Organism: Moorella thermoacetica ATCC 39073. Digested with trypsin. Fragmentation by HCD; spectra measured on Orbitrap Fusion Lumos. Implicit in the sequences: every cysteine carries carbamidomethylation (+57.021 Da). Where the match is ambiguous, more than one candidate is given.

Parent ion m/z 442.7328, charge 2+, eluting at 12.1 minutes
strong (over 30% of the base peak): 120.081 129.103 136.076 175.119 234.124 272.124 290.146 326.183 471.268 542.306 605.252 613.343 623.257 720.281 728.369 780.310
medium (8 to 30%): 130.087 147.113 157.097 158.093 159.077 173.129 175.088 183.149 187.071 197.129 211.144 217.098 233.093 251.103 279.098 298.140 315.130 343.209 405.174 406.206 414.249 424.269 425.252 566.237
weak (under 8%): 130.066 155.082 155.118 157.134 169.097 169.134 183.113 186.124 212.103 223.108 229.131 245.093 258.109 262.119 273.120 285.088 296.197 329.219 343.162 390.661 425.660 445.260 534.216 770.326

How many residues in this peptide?
Its length is 10 residues.

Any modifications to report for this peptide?
None.

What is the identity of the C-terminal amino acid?
Arginine (R).

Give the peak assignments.
175.119 [y1] | 343.209 [y3] | 414.249 [y4] | 471.268 [y5] | 542.306 [y6] | 613.343 [y7] | 728.369 [y8] | 157.097 [b2] | 272.124 [b3] | 343.162 [b4] | 158.093 [y1-NH3] | 229.131 [y2-NH3] | 326.183 [y3-NH3] | 129.103 [a2] | 159.077 [int DA-CO] | 169.097 [int AP] | 187.071 [int DA] | 258.109 [int DAA] | 315.130 [int DAAG]

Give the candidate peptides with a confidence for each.
GVDAAGAPAR (confidence 99%)
Likely co-fragmented peptide: YDAEDDR, 2+, precursor 442.18. Ions: 279.098 [b2] | 290.146 [y2] | 405.174 [y3] | 534.216 [y4] | 605.252 [y5] | 720.281 [y6]